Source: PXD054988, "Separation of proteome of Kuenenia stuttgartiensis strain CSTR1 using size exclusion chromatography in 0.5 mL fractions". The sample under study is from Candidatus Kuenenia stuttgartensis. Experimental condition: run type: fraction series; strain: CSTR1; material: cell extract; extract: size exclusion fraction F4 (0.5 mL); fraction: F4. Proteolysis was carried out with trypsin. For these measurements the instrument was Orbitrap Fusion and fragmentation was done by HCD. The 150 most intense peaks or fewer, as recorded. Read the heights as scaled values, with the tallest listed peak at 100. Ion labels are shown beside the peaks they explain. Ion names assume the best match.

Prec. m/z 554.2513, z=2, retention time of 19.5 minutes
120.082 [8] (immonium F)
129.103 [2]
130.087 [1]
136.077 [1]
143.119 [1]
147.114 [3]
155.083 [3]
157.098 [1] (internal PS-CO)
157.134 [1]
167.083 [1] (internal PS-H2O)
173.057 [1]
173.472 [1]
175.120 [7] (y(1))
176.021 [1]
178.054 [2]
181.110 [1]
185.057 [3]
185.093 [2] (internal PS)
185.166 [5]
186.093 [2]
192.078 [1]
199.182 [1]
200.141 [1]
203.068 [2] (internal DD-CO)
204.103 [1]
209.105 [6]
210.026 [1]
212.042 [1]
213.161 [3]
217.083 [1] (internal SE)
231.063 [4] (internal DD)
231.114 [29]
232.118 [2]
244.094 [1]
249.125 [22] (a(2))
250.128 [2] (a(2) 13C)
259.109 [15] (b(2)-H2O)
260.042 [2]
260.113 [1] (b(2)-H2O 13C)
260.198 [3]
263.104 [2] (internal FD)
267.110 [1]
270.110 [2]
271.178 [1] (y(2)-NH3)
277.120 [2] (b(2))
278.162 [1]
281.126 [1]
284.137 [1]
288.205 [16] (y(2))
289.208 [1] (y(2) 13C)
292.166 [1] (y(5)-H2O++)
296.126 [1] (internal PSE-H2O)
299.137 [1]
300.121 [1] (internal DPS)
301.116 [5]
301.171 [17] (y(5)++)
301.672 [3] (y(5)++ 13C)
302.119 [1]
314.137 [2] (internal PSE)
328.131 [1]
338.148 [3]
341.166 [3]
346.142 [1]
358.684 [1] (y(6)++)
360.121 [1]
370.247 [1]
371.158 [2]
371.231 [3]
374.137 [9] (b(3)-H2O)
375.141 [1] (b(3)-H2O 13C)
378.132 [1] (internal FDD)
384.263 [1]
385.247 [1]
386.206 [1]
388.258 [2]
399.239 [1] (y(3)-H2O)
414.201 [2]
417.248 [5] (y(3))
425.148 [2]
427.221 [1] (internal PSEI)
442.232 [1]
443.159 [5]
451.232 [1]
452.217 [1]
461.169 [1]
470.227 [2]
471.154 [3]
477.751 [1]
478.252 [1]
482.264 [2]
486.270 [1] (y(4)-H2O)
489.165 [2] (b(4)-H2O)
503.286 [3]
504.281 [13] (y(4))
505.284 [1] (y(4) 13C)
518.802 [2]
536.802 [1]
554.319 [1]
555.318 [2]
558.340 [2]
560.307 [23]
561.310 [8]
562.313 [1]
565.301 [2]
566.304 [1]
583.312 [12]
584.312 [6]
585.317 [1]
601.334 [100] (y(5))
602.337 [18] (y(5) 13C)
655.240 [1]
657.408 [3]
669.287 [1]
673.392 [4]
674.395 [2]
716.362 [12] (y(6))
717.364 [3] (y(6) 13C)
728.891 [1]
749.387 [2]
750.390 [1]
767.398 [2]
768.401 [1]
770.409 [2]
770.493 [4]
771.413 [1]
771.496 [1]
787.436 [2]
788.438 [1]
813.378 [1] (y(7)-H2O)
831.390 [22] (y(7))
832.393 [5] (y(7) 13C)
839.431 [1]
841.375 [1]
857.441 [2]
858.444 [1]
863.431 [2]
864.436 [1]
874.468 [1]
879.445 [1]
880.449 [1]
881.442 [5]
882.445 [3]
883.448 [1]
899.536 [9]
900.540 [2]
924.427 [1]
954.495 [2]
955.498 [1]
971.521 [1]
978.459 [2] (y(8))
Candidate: EFDDPSEIR
Probability: 99%
Modifications: none
Chemical formula: C47H70N12O19
Monoisotopic mass: 1106.4880 Da
Explained intensity: 54%
Bonds covered: 8 of 8
Precursor neutral mass: 1106.488 Da